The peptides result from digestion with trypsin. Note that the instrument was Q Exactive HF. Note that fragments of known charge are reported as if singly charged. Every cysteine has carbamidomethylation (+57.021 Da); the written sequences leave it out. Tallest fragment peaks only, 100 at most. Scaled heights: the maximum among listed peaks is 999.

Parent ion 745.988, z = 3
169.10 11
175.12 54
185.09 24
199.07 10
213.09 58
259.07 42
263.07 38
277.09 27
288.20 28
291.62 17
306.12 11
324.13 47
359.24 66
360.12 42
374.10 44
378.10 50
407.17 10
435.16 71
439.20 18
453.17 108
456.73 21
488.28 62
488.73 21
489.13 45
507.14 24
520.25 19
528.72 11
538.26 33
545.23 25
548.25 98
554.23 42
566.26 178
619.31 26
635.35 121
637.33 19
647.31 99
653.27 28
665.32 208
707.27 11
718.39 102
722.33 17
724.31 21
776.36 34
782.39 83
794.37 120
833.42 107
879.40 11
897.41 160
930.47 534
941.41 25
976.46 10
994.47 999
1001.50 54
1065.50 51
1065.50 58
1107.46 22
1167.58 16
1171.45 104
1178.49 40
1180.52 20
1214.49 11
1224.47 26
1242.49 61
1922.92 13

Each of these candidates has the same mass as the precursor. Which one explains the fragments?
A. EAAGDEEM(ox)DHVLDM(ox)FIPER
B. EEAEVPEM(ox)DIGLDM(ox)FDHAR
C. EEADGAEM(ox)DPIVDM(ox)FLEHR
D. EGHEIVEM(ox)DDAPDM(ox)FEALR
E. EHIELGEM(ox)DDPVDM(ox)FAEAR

Choice D, EGHEIVEM(ox)DDAPDM(ox)FEALR. Matches (b and y ions) = 1 for A, 1 for B, 1 for C, 18 for D and 1 for E.

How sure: 99%
Annotation: 175.12: y1, 288.20: y2, 359.24: y3, 488.28: y4, 635.35: y5, 782.39: y6, 897.41: y7, 994.47: y8, 1065.50: y9, 324.13: b3, 453.17: b4, 566.26: b5, 665.32: b6, 794.37: b7, 941.41: b8, 528.72: b9^2+, 1171.45: b10, 1242.49: b11, 718.39: y6-64, 833.42: y7-64, 879.40: y7-18, 930.47: y8-64, 976.46: y8-18, 488.73: y8-18^2+, 1001.50: y9-64, 306.12: b3-18, 435.16: b4-18, 548.25: b5-18, 647.31: b6-18, 776.36: b7-18, 1107.46: b10-64, 1178.49: b11-64, 1224.47: b11-18, 538.26: a5, 637.33: a6, 1214.49: a11, 169.10: internal AP, 185.09: internal PD-28, 213.09: internal PD, 259.07: internal EM(ox)-18, 263.07: internal M(ox)D, 277.09: internal EM(ox), 360.12: internal PDM(ox), 378.10: internal M(ox)DD, 507.14: internal EM(ox)DD, 707.27: internal PDM(ox)FEA